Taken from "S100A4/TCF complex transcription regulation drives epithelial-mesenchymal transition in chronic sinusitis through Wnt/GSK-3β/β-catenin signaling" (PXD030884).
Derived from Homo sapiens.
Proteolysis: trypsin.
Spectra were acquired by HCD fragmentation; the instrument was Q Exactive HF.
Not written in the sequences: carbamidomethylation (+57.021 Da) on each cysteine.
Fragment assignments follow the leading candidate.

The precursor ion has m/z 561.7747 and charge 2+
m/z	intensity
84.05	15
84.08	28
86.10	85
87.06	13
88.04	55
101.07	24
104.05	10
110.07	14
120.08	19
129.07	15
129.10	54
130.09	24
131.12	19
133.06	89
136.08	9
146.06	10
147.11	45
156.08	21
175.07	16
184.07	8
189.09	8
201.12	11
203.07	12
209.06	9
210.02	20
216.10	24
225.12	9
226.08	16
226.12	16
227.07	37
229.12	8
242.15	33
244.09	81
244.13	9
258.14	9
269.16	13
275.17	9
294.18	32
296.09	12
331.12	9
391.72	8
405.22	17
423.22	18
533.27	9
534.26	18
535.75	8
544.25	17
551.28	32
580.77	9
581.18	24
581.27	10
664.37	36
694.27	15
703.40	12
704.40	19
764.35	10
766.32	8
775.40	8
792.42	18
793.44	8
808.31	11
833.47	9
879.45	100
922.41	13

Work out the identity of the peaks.
y1 +K	147.11
y2 +F	294.18
y3 +E	423.22
y4 +Q	551.28
y5 +I	664.37
y6 +Q	792.42
y7 +S	879.45
b2 +DQ	244.09
b3 +S	331.12
y1-H2O	129.10
y1-NH3	130.09
y3-H2O	405.22
y4-H2O	533.27
y4-NH3	534.26
y6-NH3	775.40
b2-H2O	226.08
b2-NH3	227.07
a1	88.04
a2	216.10
internal QI	242.15
immonium E-H2O	84.05
immonium K-NH3	84.08
immonium L/I	86.10
immonium Q	101.07
immonium F	120.08

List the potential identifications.
DQSQIQEFK, 0.99

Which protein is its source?
Myosin regulatory light polypeptide 9 (MYL9, P24844), residues 27 to 35 (other genes whose proteins hold it: 3).

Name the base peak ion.
m/z 879.45 = y7; the last 7 residues (SQIQEFK), charge 1+.

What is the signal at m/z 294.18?
mz=294.18; ion=y2; description=the last 2 residues (FK), charge 1+

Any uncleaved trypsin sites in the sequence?
No site was missed.